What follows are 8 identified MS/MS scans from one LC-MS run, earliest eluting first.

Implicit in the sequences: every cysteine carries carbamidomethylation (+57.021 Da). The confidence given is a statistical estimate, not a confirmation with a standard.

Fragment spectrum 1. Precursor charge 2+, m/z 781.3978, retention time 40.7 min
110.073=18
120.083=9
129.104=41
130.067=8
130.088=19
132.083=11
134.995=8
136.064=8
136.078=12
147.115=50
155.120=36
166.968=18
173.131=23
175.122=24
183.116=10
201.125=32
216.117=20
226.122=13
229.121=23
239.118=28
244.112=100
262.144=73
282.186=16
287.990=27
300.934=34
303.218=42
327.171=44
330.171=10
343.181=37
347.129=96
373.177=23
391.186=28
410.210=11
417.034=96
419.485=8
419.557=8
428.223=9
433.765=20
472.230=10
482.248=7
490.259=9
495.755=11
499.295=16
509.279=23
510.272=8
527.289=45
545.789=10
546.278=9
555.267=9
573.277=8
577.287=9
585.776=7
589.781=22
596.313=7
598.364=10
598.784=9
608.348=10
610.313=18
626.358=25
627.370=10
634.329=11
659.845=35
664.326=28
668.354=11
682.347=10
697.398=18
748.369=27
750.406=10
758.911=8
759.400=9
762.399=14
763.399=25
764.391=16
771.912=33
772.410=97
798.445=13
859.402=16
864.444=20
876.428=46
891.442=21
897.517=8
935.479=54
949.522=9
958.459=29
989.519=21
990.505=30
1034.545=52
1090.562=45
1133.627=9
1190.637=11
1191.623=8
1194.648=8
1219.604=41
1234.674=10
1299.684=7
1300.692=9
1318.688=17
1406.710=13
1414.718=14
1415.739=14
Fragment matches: 175.122 y1 | 303.218 y2 | 634.329 y5 | 748.369 y6 | 876.428 y7 | 989.519 y8 | 1090.562 y9 | 545.789 y9++ | 1219.604 y10 | 610.313 y10++ | 1318.688 y11 | 659.845 y11++ | 244.112 b2 | 343.181 b3 | 472.230 b4 | 573.277 b5 | 859.402 y7-NH3 | 555.267 b5-H2O | 668.354 b6-H2O | 216.117 a2 | 330.171 int VET | 373.177 int EDK
First choice: GWVETIQNSEDKR
Assignment confidence: 99%

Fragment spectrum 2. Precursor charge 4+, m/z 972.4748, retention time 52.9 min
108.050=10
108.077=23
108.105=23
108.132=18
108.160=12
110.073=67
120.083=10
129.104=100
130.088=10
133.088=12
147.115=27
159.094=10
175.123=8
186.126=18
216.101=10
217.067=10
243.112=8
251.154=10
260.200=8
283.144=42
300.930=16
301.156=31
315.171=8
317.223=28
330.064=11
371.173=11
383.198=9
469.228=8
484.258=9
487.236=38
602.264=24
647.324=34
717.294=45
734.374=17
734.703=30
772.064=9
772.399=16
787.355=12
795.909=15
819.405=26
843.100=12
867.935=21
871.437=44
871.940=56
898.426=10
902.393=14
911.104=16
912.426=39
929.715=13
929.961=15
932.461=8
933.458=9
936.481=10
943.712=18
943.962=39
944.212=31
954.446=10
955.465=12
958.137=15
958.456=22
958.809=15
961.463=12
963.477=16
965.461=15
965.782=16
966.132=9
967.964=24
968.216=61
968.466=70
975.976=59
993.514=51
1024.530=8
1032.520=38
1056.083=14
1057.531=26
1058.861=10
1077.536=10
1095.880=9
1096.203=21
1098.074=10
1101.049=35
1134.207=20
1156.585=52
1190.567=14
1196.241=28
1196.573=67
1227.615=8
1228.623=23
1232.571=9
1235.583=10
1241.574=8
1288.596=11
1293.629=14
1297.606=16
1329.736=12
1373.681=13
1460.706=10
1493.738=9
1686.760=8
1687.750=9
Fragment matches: 147.115 y1 | 260.200 y2 | 317.223 y3 | 936.481 y8 | 993.514 y9 | 1156.585 y10 | 1293.629 y11 | 647.324 y11++ | 795.909 y14++ | 867.935 y16++ | 932.461 y17++ | 975.976 y18++ | 1032.520 y19++ | 1101.049 y20++ | 734.374 y20+++ | 772.064 y21+++ | 843.100 y23+++ | 958.137 y26+++ | 1057.531 y29+++ | 1095.880 y30+++ | 1134.207 y31+++ | 1196.241 y32+++ | 943.712 y34++++ | 301.156 b3 | 487.236 b4 | 602.264 b5 | 717.294 b6 | 787.355 b14++ | 912.426 b16++ | 1297.606 b24++ | 911.104 b25+++ | 965.461 b26+++ | 129.104 y1-H2O | 130.088 y1-NH3 | 283.144 b3-H2O | 469.228 b4-H2O | 1232.571 b23-NH3++ | 967.964 precursor-H2O++++ | 968.216 precursor-NH3++++ | 186.126 int GK | 216.101 int QS | 251.154 int LH | 110.073 imm H | 120.083 imm F | 159.094 imm W | 734.703 y20+++ iso1 | 772.399 y21+++ iso1 | 943.962 y34++++ iso1 | 944.212 y34++++ iso2 | 968.466 precursor-NH3++++ iso1 | 1196.573 y32+++ iso1
First choice: DGKWDDGQLTEDNVLHISEGSPSLHYGQQSFEGLK
Assignment confidence: 99%

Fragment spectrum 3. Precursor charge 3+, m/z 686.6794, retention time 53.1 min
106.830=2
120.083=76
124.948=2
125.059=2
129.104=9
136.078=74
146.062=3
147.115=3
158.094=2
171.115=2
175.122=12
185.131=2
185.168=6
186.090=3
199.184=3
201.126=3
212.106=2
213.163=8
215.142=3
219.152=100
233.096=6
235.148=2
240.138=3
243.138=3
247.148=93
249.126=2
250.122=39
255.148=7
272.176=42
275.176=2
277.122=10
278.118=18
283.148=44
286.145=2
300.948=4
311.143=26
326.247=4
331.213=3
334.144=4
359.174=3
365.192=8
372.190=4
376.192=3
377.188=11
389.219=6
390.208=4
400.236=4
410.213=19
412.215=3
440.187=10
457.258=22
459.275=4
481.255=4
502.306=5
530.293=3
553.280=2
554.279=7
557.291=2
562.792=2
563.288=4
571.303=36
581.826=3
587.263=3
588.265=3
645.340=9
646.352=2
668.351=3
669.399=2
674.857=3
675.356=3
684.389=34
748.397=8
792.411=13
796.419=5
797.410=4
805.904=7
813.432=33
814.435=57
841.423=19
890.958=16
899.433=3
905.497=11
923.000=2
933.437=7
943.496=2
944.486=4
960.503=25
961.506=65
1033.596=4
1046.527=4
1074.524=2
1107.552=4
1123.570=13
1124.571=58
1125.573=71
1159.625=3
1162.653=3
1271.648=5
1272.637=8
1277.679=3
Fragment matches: 175.122 y1 | 331.213 y3 | 645.340 y6 | 792.411 y7 | 905.497 y8 | 1033.596 y9 | 581.826 y10++ | 1277.679 y11 | 674.857 y12++ | 748.397 y13++ | 805.904 y14++ | 841.423 y15++ | 890.958 y16++ | 278.118 b2 | 377.188 b3 | 158.094 y1-NH3 | 359.174 b3-H2O | 250.122 a2 | 286.145 int VAD | 334.144 int ADF | 120.083 imm F | 136.078 imm Y | 675.356 y12++ iso1
First choice: NYVADFADEKLFGQEGVR
Assignment confidence: 99%
Likely co-fragmented peptide: VFYFELNGQPR (2+, m/z 685.36): 247.148 b2 | 272.176 y2 | 400.236 y3 | 410.213 b3 | 457.258 y4 | 571.303 y5 | 684.389 y6 | 813.432 y7 | 960.503 y8 | 1123.570 y9

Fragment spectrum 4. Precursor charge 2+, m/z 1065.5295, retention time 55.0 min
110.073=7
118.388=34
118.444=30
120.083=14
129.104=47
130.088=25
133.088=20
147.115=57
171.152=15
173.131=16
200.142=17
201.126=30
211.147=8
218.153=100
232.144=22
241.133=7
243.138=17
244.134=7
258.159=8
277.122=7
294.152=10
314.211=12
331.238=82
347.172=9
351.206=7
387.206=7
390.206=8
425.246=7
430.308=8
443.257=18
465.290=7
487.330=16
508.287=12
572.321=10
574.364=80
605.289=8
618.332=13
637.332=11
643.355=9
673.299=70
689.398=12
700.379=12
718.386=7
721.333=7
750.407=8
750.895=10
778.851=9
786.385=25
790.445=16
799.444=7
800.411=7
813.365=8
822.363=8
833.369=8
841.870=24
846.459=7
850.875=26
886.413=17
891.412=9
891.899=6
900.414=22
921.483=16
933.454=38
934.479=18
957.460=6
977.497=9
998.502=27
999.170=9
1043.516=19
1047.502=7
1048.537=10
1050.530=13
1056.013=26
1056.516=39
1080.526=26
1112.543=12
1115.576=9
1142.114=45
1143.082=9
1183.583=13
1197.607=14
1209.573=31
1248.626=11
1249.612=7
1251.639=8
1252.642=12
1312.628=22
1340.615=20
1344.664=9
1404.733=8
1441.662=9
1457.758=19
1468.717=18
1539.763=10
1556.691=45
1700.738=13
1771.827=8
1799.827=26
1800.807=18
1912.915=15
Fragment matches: 147.115 y1 | 218.153 y2 | 331.238 y3 | 430.308 y4 | 487.330 y5 | 574.364 y6 | 689.398 y7 | 790.445 y8 | 921.483 y9 | 1050.530 y10 | 1197.607 y11 | 1344.664 y12 | 1457.758 y13 | 258.159 b2 | 387.206 b3 | 673.299 b6 | 786.385 b7 | 933.454 b8 | 1080.526 b9 | 1209.573 b10 | 605.289 b10++ | 1340.615 b11 | 1441.662 b12 | 721.333 b12++ | 1556.691 b13 | 778.851 b13++ | 822.363 b14++ | 1700.738 b15 | 850.875 b15++ | 1799.827 b16 | 900.414 b16++ | 1912.915 b17 | 129.104 y1-H2O | 130.088 y1-NH3 | 200.142 y2-H2O | 201.126 y2-NH3 | 314.211 y3-NH3 | 241.133 b2-NH3 | 813.365 b14-H2O++ | 841.870 b15-H2O++ | 891.412 b16-H2O++ | 891.899 b16-NH3++ | 1771.827 a16 | 1056.516 precursor-H2O++ | 244.134 int SGV | 277.122 int FE | 120.083 imm F
First choice: TREGNDLFFEMTDSGVIAK
Assignment confidence: 99%
Likely co-fragmented peptide: TVLEFAGVEANPTYETLM[+15.9949]K (2+, m/z 1065.04): 294.152 y2 | 443.257 b4 | 508.287 y4 | 637.332 y5 | 718.386 b7 | 998.502 y8 | 1112.543 y9 | 1183.583 y10 | 1312.628 y11 | 1468.717 y13 | 1539.763 y14

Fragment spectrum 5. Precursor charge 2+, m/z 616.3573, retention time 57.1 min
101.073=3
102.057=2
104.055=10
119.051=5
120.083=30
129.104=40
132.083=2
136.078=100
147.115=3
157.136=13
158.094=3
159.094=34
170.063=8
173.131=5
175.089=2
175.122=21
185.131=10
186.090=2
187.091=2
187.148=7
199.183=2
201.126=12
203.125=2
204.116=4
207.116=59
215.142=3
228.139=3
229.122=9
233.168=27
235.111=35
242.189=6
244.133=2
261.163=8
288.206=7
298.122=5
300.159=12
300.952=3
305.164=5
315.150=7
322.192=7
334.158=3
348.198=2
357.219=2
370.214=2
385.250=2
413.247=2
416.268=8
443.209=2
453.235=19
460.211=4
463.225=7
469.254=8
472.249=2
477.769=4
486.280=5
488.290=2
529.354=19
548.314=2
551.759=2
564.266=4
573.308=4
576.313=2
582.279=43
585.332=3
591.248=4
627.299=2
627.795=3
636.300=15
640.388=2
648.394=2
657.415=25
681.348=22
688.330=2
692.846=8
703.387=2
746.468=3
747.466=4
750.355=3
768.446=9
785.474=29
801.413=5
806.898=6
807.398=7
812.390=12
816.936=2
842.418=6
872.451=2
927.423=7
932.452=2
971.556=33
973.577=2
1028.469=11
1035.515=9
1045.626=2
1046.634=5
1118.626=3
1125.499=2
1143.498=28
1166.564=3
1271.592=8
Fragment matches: 175.122 y1 | 288.206 y2 | 416.268 y3 | 529.354 y4 | 657.415 y5 | 785.474 y6 | 971.556 y7 | 486.280 y7++ | 1118.626 y8 | 261.163 b2 | 158.094 y1-NH3 | 640.388 y5-NH3 | 768.446 y6-NH3 | 477.769 y7-NH3++ | 233.168 a2 | 370.214 int QQL | 443.209 int WQQ | 101.073 imm Q | 120.083 imm F | 159.094 imm W
First choice: LFWQQLQIR
Assignment confidence: 99%
Likely co-fragmented peptide: YALDIKDTDMVEMFR (3+, m/z 616.30): 235.111 b2 | 322.192 y2 | 348.198 b3 | 453.235 y3 | 463.225 b4 | 576.313 b5 | 582.279 y4 | 681.348 y5 | 812.390 y6 | 927.423 y7 | 1028.469 y8 | 1035.515 b9 | 1143.498 y9 | 1166.564 b10 | 1271.592 y10

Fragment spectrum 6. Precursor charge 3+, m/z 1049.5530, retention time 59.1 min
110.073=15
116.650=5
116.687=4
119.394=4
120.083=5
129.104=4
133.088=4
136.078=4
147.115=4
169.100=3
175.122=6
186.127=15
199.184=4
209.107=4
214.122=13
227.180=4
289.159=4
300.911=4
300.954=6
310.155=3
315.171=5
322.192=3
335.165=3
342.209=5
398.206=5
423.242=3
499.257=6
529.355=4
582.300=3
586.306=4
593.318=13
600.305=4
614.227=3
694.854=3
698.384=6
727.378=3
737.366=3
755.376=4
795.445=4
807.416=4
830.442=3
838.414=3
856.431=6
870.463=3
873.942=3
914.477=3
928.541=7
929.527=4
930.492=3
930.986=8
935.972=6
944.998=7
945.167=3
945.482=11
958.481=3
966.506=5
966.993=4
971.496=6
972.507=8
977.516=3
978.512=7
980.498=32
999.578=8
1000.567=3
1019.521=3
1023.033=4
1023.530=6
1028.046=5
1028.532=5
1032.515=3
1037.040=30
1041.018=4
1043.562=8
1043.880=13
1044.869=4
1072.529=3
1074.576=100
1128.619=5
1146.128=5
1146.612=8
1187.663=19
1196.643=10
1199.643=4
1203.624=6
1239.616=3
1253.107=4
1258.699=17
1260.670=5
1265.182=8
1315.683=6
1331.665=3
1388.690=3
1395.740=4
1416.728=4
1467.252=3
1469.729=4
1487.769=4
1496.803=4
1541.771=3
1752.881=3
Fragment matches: 175.122 y1 | 593.318 y5 | 807.416 y7 | 977.516 y9 | 1074.576 y10 | 1187.663 y11 | 1258.699 y12 | 1395.740 y13 | 698.384 y13++ | 1496.803 y14 | 830.442 y15++ | 972.507 y19++ | 1146.128 y22++ | 1196.643 y23++ | 1265.182 y24++ | 1315.683 y25++ | 1416.728 y27++ | 1467.252 y28++ | 978.512 y28+++ | 214.122 b2 | 315.171 b3 | 755.376 b7 | 856.431 b8 | 1203.624 b11 | 1331.665 b13 | 1388.690 b14 | 694.854 b14++ | 1487.769 b15 | 980.498 b19++ | 1037.040 b20++ | 398.206 b4-H2O | 499.257 b5-H2O | 600.305 b6-H2O | 737.366 b7-H2O | 838.414 b8-H2O | 1072.529 b10-H2O | 1469.729 b15-H2O | 935.972 b18-H2O++ | 971.496 b19-H2O++ | 1028.046 b20-H2O++ | 1028.532 b20-NH3++ | 186.127 a2 | 1043.562 precursor-H2O+++ | 1043.880 precursor-NH3+++ | 169.100 int PA | 209.107 int HA | 310.155 int THA | 322.192 int HAI | 423.242 int THAI | 110.073 imm H | 120.083 imm F | 136.078 imm Y
First choice: NVTTTTHTSFLGAGVYTHAIPAVVDSMISR
Assignment confidence: 99%

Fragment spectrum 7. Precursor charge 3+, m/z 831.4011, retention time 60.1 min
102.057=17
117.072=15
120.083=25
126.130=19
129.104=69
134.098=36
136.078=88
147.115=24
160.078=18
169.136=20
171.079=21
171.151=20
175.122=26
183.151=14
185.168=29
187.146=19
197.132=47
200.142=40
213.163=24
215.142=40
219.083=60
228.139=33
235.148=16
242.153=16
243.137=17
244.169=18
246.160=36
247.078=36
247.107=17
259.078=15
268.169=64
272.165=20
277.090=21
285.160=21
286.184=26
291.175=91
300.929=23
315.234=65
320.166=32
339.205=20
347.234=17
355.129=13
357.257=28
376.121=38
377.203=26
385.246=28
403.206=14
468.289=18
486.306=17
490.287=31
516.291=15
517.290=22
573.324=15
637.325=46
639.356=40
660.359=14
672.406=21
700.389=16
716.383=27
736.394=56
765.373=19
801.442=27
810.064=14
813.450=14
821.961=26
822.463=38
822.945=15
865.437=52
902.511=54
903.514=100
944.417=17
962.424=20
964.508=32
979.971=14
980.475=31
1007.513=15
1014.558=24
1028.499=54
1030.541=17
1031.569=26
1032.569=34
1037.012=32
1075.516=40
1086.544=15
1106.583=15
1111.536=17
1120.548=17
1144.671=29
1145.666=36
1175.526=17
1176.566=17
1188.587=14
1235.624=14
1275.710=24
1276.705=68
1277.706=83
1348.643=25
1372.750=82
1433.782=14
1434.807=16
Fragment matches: 175.122 y1 | 246.160 y2 | 377.203 y3 | 490.287 y4 | 637.325 y5 | 736.394 y6 | 865.437 y7 | 1028.499 y8 | 1175.526 y9 | 247.078 b2 | 376.121 b3 | 962.424 b8 | 1075.516 b9 | 1188.587 b10 | 573.324 y5-CH4SO | 801.442 y7-CH4SO | 964.508 y8-CH4SO | 1111.536 y9-CH4SO | 944.417 b8-H2O | 219.083 a2 | 810.064 precursor-CH4SO+++ | 102.057 imm E | 136.078 imm Y
First choice: DMELDKETLLEM[+15.9949]YEVM[+15.9949]LMAR
Assignment confidence: 98%

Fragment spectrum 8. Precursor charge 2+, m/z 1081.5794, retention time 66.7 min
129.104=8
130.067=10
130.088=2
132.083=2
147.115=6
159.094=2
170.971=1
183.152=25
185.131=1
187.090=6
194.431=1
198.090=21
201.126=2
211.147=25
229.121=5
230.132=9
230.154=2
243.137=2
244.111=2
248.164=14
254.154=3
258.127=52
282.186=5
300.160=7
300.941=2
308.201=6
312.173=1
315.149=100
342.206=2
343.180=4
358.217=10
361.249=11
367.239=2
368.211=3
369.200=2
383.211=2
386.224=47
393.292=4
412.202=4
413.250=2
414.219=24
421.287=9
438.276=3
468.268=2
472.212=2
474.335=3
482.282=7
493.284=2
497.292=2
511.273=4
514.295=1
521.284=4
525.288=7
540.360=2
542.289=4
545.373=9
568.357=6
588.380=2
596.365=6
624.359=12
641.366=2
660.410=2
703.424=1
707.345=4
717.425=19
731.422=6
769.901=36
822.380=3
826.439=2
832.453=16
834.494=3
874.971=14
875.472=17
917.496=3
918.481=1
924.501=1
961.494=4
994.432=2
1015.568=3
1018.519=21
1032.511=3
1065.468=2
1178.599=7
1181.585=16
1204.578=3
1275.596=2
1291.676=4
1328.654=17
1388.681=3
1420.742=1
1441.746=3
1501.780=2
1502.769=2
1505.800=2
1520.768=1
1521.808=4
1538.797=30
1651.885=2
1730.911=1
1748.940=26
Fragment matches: 147.115 y1 | 248.164 y2 | 361.249 y3 | 474.335 y4 | 545.373 y5 | 717.425 y7 | 258.127 b2 | 315.149 b3 | 414.219 b4 | 511.273 b5 | 624.359 b6 | 834.494 b8 | 1501.780 b14 | 129.104 y1-H2O | 130.088 y1-NH3 | 230.154 y2-H2O | 1730.911 y16-NH3 | 230.132 a2 | 386.224 a4 | 596.365 a6 | 254.154 int GVP | 300.160 int DAI | 308.201 int PLP | 343.180 int WGV | 358.217 int PIF | 367.239 int GVPL | 421.287 int PLPI | 521.284 int PIFY | 568.357 int PLPIF | 707.345 int PIFYGE | 731.422 int PLPIFY | 159.094 imm W
First choice: AWGVPLPIFYGENGDAIITK selected as M+1
Assignment confidence: 90%

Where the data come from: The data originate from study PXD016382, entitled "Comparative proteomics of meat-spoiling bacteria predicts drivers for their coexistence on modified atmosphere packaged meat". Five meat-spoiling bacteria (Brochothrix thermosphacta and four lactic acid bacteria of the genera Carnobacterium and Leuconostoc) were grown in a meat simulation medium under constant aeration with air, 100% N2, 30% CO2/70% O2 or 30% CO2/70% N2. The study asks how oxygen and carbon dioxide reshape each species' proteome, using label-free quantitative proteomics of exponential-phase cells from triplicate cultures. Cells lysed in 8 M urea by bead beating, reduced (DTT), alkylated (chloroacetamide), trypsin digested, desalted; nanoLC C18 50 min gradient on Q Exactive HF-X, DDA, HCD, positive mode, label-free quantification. Sample conditions: material: bacterial cells; medium: meat simulation medium; time: exponential growth phase. Proteins were proteolysed with trypsin. Instrument used: Q Exactive HF-X. Fragmentation used: HCD.